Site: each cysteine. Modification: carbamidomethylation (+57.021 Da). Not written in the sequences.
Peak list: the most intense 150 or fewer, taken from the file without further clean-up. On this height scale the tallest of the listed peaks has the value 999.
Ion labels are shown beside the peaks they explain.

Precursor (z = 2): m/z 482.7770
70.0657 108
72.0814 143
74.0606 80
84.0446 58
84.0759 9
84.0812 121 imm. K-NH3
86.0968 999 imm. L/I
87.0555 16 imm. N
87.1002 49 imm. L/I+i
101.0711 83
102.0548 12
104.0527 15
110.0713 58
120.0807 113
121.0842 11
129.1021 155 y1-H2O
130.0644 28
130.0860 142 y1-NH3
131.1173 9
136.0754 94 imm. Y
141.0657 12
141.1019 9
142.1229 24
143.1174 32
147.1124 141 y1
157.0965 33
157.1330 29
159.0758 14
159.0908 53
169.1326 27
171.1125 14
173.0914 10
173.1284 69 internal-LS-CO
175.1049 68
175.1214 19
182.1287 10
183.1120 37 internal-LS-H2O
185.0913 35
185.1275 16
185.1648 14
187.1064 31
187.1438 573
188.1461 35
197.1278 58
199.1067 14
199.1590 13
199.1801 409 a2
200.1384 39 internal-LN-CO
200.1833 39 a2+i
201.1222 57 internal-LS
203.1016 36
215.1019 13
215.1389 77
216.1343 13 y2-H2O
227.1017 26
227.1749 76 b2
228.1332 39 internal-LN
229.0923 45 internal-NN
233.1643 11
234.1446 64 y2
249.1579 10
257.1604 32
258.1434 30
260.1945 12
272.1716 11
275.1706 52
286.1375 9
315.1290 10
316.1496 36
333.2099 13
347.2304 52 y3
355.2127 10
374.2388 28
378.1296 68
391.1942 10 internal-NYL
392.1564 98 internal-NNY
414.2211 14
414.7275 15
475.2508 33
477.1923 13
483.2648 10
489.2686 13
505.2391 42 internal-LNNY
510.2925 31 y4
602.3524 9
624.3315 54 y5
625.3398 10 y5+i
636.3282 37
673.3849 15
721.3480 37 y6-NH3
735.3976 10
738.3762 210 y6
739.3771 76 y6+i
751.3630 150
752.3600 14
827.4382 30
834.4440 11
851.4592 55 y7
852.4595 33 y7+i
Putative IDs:
  LLNNYLSK, probability 99%
Modifications: none; Elemental formula: C44H73N11O13; Precursor error: +0.5 ppm; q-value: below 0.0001; Protein: Glycylpeptide N-tetradecanoyltransferase (A0A7M7QFJ6); Position in protein: 348-355; Precursor neutral mass: 963.539 Da; Order taken from the database: none

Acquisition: Species sampled: Nasonia vitripennis. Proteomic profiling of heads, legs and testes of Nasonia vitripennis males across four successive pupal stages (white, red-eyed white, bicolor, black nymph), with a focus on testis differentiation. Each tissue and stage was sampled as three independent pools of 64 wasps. Digestion protease: trypsin. The peptides were measured on Q Exactive HF.